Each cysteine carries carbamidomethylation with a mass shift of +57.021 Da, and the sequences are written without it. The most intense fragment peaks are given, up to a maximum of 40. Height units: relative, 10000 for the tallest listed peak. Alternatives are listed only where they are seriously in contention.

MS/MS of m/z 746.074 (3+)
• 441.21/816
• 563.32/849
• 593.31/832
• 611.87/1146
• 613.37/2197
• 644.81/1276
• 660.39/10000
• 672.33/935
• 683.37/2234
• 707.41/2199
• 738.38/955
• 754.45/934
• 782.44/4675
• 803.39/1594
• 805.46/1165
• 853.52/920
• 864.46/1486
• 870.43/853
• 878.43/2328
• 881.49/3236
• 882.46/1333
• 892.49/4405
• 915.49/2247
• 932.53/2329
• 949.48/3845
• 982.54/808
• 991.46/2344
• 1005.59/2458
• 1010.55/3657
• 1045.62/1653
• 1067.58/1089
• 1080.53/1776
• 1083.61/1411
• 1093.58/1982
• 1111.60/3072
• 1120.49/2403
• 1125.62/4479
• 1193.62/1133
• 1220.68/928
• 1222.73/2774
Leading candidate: RPVVACVVETPLGEEDKLPK 90%
Modifications: only the fixed ones
Chemical formula: C98H166N26O31S
Calculated monoisotopic mass: 2235.1933 Da
Cleavages seen: 5 of 19
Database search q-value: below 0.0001
Peak labels:
• 441.21/816 unassigned
• 563.32/849 y(10)++
• 593.31/832 unassigned
• 611.87/1146 unassigned
• 613.37/2197 unassigned
• 644.81/1276 unassigned
• 660.39/10000 unassigned
• 672.33/935 unassigned
• 683.37/2234 b(6)
• 707.41/2199 unassigned
• 738.38/955 unassigned
• 754.45/934 a(7)
• 782.44/4675 b(7)
• 803.39/1594 unassigned
• 805.46/1165 unassigned
• 853.52/920 unassigned
• 864.46/1486 unassigned
• 870.43/853 unassigned
• 878.43/2328 unassigned
• 881.49/3236 unassigned
• 882.46/1333 unassigned
• 892.49/4405 unassigned
• 915.49/2247 y(8)
• 932.53/2329 unassigned
• 949.48/3845 unassigned
• 982.54/808 unassigned
• 991.46/2344 unassigned
• 1005.59/2458 unassigned
• 1010.55/3657 b(9)
• 1045.62/1653 unassigned
• 1067.58/1089 unassigned
• 1080.53/1776 unassigned
• 1083.61/1411 a(10)
• 1093.58/1982 b(10)-H2O
• 1111.60/3072 b(10)
• 1120.49/2403 unassigned
• 1125.62/4479 y(10)
• 1193.62/1133 unassigned
• 1220.68/928 unassigned
• 1222.73/2774 unassigned

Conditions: Species listed for the study: Homo sapiens and Toxoplasma gondii RH. Sample conditions: strain: RH AP2XII-1 mAID / AP2XI-2 mAID; material: infected human foreskin fibroblast cells; genotype: AP2XII-1 and AP2XI-2 conditional double knockdown (auxin-inducible degron); treatment: indole-3-acetic acid (AP2 depletion); time: 48 h; medium: DMEM with 10% fetal bovine serum. Protease for the digest: trypsin. The spectra were recorded on Q Exactive HF.